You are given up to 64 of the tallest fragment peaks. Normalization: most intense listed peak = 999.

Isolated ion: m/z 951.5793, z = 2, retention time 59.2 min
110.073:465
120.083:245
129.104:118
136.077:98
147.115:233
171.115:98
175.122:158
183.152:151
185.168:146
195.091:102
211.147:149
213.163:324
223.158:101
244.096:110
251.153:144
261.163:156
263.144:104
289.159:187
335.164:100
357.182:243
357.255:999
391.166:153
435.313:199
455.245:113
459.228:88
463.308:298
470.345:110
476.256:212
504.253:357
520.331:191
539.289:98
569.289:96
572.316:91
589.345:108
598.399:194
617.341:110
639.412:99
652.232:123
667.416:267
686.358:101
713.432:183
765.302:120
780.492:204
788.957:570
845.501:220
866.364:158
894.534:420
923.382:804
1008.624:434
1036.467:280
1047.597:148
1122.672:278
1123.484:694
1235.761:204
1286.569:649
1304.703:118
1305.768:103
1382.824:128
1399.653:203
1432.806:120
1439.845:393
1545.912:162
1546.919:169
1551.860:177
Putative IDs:
* LVIHGFLNPVVDQLPIK | 0.99
Modifications: none; Elemental formula: C91H148N22O22; Calculated mass: 1901.1139 Da; Precursor error: +15.9 ppm; Cleavages seen: 12 of 16; Protein: Fe-S cluster assembly protein SufD (sufD, A0A1D2LDN5); Position in protein: 404-420; Precursor neutral mass: 1901.144 Da
Peak assignments:
H immonium: 110.073
F immonium: 120.083
y1-H2O: 129.104
y1: 147.115
int. LP-CO: 183.152
a2: 185.168
int. HG: 195.091
int. LP: 211.147
b2: 213.163
int. IH-CO: 223.158
int. DQ: 244.096
int. IH: 251.153
int. FL: 261.163
int. DQL: 357.182
y3: 357.255
a4: 435.313
int. IHGF: 455.245
b4: 463.308
y4: 470.345
b5: 520.331
int. PVVDQ: 539.289
y5: 598.399
y6: 713.432
b7: 780.492
y14 2+: 788.957
y15 2+: 845.501
b8: 894.534
y9: 1008.624
y10: 1122.672
y11: 1235.761
y12: 1382.824
b13: 1432.806
y13: 1439.845
b14: 1545.912
b14 isotope: 1546.919

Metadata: The sample: material: bacterial cells; medium: meat simulation medium; time: exponential growth phase. Proteins were proteolysed with trypsin. For these measurements the instrument was Q Exactive HF-X and fragmentation was done by HCD.